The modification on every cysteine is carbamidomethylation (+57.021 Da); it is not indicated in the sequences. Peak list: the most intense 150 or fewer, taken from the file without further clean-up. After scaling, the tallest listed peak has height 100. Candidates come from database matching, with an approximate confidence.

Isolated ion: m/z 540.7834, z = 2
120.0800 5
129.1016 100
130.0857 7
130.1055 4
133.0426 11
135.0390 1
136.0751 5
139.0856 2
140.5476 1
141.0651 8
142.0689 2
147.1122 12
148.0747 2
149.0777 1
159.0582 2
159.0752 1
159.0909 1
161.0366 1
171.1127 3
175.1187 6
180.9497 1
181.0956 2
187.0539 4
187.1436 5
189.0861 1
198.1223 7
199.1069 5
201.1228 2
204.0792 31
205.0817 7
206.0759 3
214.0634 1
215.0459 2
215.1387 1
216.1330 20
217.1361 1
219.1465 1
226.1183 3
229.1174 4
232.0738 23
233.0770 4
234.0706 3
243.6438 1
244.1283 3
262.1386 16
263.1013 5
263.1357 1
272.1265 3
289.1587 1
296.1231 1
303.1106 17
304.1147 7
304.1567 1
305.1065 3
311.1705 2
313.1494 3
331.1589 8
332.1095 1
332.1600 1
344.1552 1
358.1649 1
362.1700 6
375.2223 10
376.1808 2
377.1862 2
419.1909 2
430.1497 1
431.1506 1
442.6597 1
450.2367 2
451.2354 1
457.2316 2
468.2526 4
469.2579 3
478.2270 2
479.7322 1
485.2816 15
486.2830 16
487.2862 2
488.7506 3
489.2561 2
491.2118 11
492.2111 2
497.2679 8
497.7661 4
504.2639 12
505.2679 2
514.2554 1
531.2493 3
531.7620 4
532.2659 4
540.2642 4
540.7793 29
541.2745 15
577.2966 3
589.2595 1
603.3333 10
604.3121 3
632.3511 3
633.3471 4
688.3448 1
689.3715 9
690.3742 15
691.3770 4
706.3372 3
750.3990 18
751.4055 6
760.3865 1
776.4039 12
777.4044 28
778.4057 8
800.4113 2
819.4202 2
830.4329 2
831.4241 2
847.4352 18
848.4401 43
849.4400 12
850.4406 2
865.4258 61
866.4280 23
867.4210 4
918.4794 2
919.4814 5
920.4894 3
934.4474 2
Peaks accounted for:
  147.1122 y1+ +K
  262.1386 y2+ +D
  375.2223 y3+ +I
  504.2639 y4+ +E
  603.3333 y5+ +V
  750.3990 y6+ +F
  865.4258 y7+ +D
  497.2679 y8++ +K
  216.1330 b2+ +SK
  331.1589 b3+ +D
  478.2270 b4+ +F
  577.2966 b5+ +V
  706.3372 b6+ +E
  819.4202 b7+ +I
  934.4474 b8+ +D
  129.1016 y1-H2O+
  130.0857 y1-NH3+
  244.1283 y2-H2O+
  488.7506 y8-NH3++
  198.1223 b2-H2O+
  199.1069 b2-NH3+
  313.1494 b3-H2O+
  540.7793 precursor++
  362.1700 internal DFV
  491.2118 internal DFVE
  120.0800 Imm-F
  130.1055 y1-H2O+ 13C
  217.1361 b2+ 13C
  332.1600 b3+ 13C
  489.2561 y8-NH3++ 13C
  492.2111 internal DFVE 13C
  497.7661 y8++ 13C
  505.2679 y4+ 13C
  751.4055 y6+ 13C
  866.4280 y7+ 13C
Sequence: SKDFVEIDK, probability 99%
PTMs: none
Calculated mass: 1079.5499 Da
Bond coverage: 8 of 8
Neutral mass: 1079.552 Da

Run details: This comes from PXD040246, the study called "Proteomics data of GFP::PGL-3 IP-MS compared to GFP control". Sample organism: Caenorhabditis elegans. The sample: material: embryos; treatment: heat stress (26 °C); extract: GFP-Trap immunoprecipitation. The peptides come from proteins digested with trypsin. How were the spectra acquired? On Orbitrap Exploris 480, using HCD.